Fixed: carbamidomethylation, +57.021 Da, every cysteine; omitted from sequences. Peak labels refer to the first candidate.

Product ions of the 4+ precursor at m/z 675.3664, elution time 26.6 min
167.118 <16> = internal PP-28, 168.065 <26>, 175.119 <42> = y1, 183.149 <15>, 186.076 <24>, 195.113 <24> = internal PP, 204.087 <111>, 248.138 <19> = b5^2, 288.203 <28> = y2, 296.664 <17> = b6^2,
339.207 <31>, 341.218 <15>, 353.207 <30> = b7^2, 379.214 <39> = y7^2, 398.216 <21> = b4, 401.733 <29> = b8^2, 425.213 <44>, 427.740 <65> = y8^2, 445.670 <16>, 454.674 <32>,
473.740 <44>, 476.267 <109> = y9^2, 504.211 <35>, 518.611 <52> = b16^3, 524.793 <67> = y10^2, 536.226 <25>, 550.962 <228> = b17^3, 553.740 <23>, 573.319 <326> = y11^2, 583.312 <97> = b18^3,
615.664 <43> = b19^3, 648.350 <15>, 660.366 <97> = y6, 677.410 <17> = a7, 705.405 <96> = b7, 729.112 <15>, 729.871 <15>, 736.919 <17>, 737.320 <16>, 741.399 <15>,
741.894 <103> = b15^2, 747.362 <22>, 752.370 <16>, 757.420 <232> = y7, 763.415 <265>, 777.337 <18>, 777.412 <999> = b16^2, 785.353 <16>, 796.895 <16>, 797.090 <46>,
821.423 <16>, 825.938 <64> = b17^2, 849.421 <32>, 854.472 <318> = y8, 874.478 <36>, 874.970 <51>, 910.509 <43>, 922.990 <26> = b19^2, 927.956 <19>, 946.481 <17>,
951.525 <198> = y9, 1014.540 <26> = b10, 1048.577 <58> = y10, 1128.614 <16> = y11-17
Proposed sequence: SGPRPPLPPDRPSAGAPPPPPPSTSIR
Confidence: confident
Mods: none | Molecular formula: C120H192N36O35 | Calculated mass: 2697.4351 Da | Share of listed intensity explained: 75% | Bonds covered: 15 of 26 | Neutral mass: 2697.436 Da | Order not fixed by the main ion series: S1-R4, P9-D10, R11-G15, P22-S25

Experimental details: Protease for the digest: trypsin. The data were collected using HCD fragmentation.